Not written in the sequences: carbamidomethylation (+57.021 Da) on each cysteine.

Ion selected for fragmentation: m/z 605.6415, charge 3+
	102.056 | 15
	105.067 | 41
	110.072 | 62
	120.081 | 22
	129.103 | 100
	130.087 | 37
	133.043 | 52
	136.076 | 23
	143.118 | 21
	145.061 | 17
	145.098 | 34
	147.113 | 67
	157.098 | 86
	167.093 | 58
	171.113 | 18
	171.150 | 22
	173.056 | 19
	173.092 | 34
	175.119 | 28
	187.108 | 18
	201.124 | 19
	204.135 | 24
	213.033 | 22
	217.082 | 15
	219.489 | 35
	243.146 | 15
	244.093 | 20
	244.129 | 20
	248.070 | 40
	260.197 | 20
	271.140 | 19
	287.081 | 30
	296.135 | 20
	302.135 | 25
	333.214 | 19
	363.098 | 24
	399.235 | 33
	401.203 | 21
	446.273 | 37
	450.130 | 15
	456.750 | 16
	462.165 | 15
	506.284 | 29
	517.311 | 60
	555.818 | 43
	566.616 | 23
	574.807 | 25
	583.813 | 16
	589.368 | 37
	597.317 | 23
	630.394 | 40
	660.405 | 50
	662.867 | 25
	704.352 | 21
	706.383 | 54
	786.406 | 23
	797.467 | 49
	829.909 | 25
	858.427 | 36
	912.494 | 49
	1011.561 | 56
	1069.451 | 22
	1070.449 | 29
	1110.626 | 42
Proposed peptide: VGSCSDVVVDHASK[GG]LK
Match probability: 99%
Modifications: a diglycine remnant of ubiquitin on K14
Chemical formula: C75H127N23O27S
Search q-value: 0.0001
Protein match: Beta-1,4 N-acetylgalactosaminyltransferase 1 (B4GALNT1, Q00973)
Organism: Homo sapiens
Interpreted peaks: 129.103 is a2, 157.098 is b2, 147.113 is y1, 110.072 is imm(H), 1011.561 is y8, 706.383 is y12²⁺, 133.043 is imm(C(cam)), 660.405 is y5, 912.494 is y7, 797.467 is y6, 555.818 is y9²⁺, 1110.626 is y9, 248.070 is internal-SC, 589.368 is y4, 130.087 is y1-NH3, 858.427 is y15²⁺, 399.235 is y6²⁺, 506.284 is y8²⁺, 662.867 is y11²⁺, 829.909 is y14²⁺, 302.135 is internal-SDV, 363.098 is internal-CSD, 786.406 is y13²⁺, 401.203 is internal-SDVV, 244.129 is b3, 296.135 is internal-HAS, 260.197 is y2, 145.061 is internal-GS, 456.750 is y7²⁺, 462.165 is internal-CSDV, 450.130 is internal-SCSD

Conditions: Taxonomy: Homo sapiens. Lysis in SDC buffer, reduction/alkylation, trypsin/LysC digestion; basic reversed-phase fractionation into 96 fractions concatenated into pools; K-ε-GG antibody diGly enrichment; nanoLC (50 cm C18) on Q Exactive HF-X, DDA Top12 HCD for library. Recorded for this sample: strain: U2OS; material: cells; treatment: MG132 (proteasome inhibitor); dose: 10 µM; time: 4 h; medium: DMEM with 10% fetal bovine serum; extract: diGly (K-ε-GG) antibody enrichment; fraction: pool P1. Protein digestion was performed with trypsin. Fragmentation method: HCD.